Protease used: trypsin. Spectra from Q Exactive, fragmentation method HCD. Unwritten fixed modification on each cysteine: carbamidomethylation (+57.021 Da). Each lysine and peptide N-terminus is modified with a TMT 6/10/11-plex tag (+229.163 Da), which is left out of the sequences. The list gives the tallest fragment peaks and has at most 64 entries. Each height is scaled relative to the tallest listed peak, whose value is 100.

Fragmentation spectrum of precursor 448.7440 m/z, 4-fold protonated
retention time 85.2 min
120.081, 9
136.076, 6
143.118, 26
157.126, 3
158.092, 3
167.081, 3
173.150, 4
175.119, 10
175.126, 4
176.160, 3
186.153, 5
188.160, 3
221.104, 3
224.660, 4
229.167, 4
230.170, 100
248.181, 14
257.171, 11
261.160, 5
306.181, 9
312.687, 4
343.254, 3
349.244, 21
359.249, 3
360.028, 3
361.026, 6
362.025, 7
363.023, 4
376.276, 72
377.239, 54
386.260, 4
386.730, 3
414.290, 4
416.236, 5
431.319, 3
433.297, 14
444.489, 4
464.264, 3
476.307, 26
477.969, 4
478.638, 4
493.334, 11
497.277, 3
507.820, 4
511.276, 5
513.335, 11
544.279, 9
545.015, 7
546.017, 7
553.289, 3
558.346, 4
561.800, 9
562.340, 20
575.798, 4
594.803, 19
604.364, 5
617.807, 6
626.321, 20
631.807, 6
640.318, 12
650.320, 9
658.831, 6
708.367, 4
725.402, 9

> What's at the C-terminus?
Lysine (K).

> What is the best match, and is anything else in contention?
1. FVQTCREEHK (prob. 0.99)

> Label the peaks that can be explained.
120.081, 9 imm(F)
136.076, 6 none
143.118, 26 none
157.126, 3 none
158.092, 3 none
167.081, 3 none
173.150, 4 none
175.119, 10 none
175.126, 4 none
176.160, 3 none
186.153, 5 none
188.160, 3 none
221.104, 3 none
224.660, 4 none
229.167, 4 none
230.170, 100 cleaved tag
248.181, 14 none
257.171, 11 y2++
261.160, 5 none
306.181, 9 none
312.687, 4 y3-H2O++
343.254, 3 none
349.244, 21 a1+
359.249, 3 y1-NH3+
360.028, 3 none
361.026, 6 none
362.025, 7 none
363.023, 4 none
376.276, 72 y1+
377.239, 54 b1+
386.260, 4 none
386.730, 3 none
414.290, 4 none
416.236, 5 none
431.319, 3 none
433.297, 14 none
444.489, 4 p-NH3++++
464.264, 3 y5++
476.307, 26 b2+
477.969, 4 none
478.638, 4 none
493.334, 11 none
497.277, 3 none
507.820, 4 none
511.276, 5 b6++
513.335, 11 y2+
544.279, 9 y6++
545.015, 7 none
546.017, 7 none
553.289, 3 none
558.346, 4 none
561.800, 9 none
562.340, 20 none
575.798, 4 b7++
594.803, 19 y7++
604.364, 5 b3+
617.807, 6 none
626.321, 20 none
631.807, 6 b8-NH3++
640.318, 12 b8++
650.320, 9 y8-NH3++
658.831, 6 y8++
708.367, 4 y9++
725.402, 9 none